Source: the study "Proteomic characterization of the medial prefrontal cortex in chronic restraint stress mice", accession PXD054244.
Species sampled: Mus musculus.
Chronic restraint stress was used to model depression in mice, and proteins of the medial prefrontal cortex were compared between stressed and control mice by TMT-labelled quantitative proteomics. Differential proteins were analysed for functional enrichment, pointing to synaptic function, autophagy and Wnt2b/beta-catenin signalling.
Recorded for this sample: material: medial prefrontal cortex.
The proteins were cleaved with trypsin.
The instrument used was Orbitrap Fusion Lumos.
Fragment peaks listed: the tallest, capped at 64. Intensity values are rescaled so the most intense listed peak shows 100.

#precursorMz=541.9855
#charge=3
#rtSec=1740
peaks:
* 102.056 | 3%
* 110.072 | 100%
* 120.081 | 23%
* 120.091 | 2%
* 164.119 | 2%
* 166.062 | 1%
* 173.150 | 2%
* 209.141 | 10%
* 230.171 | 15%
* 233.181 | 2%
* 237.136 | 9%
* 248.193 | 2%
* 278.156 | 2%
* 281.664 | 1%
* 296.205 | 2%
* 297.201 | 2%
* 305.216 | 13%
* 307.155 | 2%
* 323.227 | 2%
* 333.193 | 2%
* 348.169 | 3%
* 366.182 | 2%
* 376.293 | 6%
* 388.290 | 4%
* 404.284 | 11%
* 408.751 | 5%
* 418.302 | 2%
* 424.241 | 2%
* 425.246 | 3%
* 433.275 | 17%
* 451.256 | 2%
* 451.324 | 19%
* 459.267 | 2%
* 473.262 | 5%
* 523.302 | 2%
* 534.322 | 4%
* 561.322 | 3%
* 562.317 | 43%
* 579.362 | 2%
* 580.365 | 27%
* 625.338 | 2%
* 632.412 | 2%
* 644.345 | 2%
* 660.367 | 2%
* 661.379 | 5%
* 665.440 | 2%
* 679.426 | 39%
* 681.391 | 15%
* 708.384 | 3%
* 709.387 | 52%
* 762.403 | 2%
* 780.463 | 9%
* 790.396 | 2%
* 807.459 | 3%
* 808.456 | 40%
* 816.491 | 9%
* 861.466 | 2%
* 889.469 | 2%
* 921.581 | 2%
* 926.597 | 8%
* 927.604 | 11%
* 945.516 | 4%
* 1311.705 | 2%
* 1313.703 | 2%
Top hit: [TMTpro]-QEFVHVEK[TMTpro]
Assignment confidence: 99%
PTMs: a TMTpro tag on the N-terminus and a TMTpro tag on K8
Formula: C62[13C]14H120N14[15N]4O20
Calculated monoisotopic mass: 1622.9277 Da
Error: +4.3 ppm
Intensity explained: 71%
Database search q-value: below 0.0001
Residues the ladder does not order: none
Annotated peaks:
Imm-E	102.06
Imm-H	110.07
Imm-F	120.08
int. VH-28	209.14
int. VH	237.14
whole tag	305.22
int. HVE-18	348.17
int. HVE	366.18
y_4^2	408.75
b_1	433.28
y_1	451.32
b_5^2	473.26
y_6-17^2	523.30
a_2	534.32
b_2	562.32
y_2	580.37
a_3	681.39
b_3	709.39
a_4	780.46
b_4	808.46
y_4	816.49
b_5	945.52